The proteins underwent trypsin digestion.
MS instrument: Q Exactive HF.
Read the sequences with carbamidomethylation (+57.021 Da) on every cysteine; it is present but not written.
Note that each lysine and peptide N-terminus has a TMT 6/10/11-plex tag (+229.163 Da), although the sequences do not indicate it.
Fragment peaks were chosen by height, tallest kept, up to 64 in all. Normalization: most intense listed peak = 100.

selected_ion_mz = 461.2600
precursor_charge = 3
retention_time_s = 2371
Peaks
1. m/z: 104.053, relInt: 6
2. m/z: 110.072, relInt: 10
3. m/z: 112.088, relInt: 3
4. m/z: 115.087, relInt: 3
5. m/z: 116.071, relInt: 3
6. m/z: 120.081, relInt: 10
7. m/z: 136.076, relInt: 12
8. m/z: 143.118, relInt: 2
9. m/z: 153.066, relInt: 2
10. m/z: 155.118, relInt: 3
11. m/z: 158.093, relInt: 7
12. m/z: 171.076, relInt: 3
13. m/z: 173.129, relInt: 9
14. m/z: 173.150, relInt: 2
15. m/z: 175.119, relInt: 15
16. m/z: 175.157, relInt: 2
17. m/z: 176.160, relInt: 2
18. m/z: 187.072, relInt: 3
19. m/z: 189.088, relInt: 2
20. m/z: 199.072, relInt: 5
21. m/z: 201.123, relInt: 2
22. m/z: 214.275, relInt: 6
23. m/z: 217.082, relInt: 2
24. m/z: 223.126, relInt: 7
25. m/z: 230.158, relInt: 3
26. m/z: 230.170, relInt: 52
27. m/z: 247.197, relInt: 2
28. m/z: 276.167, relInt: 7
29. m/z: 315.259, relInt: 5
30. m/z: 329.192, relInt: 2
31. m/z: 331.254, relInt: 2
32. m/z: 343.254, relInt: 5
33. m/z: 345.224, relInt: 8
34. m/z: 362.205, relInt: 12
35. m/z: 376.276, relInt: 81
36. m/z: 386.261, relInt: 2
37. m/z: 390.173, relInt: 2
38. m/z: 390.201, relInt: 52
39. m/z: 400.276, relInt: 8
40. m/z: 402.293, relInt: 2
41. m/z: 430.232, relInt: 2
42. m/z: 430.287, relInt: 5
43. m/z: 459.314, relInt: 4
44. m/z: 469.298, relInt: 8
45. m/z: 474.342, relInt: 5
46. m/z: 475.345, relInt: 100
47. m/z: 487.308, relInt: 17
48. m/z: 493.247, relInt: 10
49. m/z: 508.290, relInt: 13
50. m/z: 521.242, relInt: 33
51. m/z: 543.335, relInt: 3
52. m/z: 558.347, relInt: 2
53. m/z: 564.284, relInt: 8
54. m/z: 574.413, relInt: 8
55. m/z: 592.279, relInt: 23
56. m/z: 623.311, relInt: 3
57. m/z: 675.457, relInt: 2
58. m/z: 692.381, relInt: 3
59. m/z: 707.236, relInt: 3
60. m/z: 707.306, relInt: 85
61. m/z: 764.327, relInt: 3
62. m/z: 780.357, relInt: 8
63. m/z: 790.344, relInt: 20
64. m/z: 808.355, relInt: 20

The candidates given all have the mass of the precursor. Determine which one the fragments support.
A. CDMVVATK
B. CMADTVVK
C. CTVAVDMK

The answer is B.

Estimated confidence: 99%
Peak labels:
mz,ion
475.345,y2
707.306,b4
376.276,y1
230.170,cleaved tag
390.201,b1
521.242,b2
592.279,b3
790.344,b5-H2O
808.355,b5
362.205,a1
493.247,a2
173.129,TV-CO internal
780.357,a5
574.413,y3
564.284,a3
104.053,immonium M
199.072,DT-H2O internal
187.072,AD internal
217.082,DT internal
189.088,DT-CO internal
675.457,y4
201.123,TV internal